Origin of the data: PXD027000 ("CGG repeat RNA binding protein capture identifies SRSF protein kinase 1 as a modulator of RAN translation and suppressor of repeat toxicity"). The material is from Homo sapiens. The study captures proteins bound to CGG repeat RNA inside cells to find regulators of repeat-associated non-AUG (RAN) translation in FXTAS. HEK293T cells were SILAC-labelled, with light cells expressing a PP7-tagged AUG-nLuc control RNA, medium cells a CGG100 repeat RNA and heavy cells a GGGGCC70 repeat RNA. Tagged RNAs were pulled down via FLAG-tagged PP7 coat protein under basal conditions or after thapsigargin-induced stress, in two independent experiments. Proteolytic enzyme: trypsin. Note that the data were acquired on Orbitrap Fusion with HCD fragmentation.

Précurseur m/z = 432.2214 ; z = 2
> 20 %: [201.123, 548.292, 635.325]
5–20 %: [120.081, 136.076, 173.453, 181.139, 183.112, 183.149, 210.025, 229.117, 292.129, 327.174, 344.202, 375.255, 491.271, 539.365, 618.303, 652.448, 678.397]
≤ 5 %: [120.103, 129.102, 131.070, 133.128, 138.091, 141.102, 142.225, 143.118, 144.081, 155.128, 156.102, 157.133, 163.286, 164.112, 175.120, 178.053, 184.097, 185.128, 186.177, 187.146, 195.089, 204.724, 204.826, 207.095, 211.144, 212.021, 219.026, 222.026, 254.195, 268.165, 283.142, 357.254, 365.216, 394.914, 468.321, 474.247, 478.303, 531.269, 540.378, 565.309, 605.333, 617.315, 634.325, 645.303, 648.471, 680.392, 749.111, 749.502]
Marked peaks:
- y1 +R(+6), 181.139
- y2 +Y, 344.202
- y3 +F, 491.271
- y4 +G, 548.292
- y5 +S, 635.325
- b2 +DL, 229.117
- y1-NH3, 164.112
- y2-NH3, 327.174
- y3-NH3, 474.247
- y4-NH3, 531.269
- y5-H2O, 617.315
- y5-NH3, 618.303
- a2, 201.123
- internal-SGF, 292.129
- immonium F, 120.081
- immonium Y, 136.076
Likeliest peptide: DLSGFYR(+6)
Posterior probability: 99%
Not ruled out: none close
Formula: C33[13C]6H56N10O12 | Calculated mass: 862.4280 Da | Backbone bonds with an ion: 5 of 6 | Protein: Nuclear speckle splicing regulatory protein 1 (NSRP1, Q9H0G5) | Species: Homo sapiens | Measured neutral mass: 862.428 Da | Order not shown by the fragments: D1-L2